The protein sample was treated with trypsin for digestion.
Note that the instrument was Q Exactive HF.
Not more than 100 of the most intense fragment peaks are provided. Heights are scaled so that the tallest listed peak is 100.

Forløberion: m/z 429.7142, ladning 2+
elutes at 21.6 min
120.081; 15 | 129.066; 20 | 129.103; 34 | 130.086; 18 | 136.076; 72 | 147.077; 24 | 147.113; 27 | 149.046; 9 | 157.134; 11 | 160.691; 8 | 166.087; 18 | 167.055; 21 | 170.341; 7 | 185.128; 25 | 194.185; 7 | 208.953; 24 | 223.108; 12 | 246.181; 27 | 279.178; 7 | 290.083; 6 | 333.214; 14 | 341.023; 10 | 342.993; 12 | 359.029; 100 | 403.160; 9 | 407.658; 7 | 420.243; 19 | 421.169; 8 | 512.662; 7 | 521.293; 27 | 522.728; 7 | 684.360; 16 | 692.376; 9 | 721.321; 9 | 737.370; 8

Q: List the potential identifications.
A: {"SSYTSSVK": "99%"}

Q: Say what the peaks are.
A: 129.103 -> y1-H2O, 130.086 -> y1-NH3, 136.076 -> Y immonium, 147.077 -> a2, 147.113 -> y1, 246.181 -> y2, 333.214 -> y3, 420.243 -> y4, 421.169 -> b4-H2O, 521.293 -> y5, 684.360 -> y6

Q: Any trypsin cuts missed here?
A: Zero.